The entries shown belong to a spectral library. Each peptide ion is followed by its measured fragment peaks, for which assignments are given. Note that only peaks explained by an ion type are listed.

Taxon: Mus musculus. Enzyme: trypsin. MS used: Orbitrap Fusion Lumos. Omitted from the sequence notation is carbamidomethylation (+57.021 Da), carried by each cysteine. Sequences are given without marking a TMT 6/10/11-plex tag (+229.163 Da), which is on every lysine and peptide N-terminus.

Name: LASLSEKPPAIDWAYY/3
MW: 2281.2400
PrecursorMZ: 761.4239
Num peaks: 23
136.076 100 Y immonium
159.092 47 W immonium
182.081 5 y1
230.171 85 whole tag
266.150 5 int PPA
274.119 6 int DW-CO
302.115 5 int DW
315.260 12 a1
343.255 13 b1
345.145 14 y2
414.292 9 b2
473.329 6 a3
494.262 14 int PPAID
501.323 6 b3
594.375 57 b7^2
614.407 8 b4
642.902 11 b8^2
701.440 8 b5
726.946 24 b10^2
830.483 11 b6
831.995 7 b12-H2O^2
841.002 69 b12^2
1187.744 7 b7
Probability correct: 0.99

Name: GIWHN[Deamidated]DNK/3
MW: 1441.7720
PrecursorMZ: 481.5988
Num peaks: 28
159.092 31 W immonium
230.171 67 whole tag
231.062 3 int N[Deamidated]D
253.094 11 int HN[Deamidated]
259.197 6 a1
287.192 47 b1
296.151 3 int WH-CO
324.147 3 int WH
362.211 3 b4^2
368.121 3 int HN[Deamidated]D
372.282 65 a2
376.277 22 y1
400.277 100 b2
419.725 5 b5^2
429.220 5 y5^2
473.293 8 y2-NH3
477.239 3 b6^2
490.320 46 y2
558.361 30 a3
586.356 45 b3
588.321 3 y3-NH3
605.347 51 y3
695.421 4 a4
702.364 4 y4-H2O
703.348 8 y4-NH3
720.374 39 y4
723.416 3 b4
857.433 4 y5
Probability correct: 0.99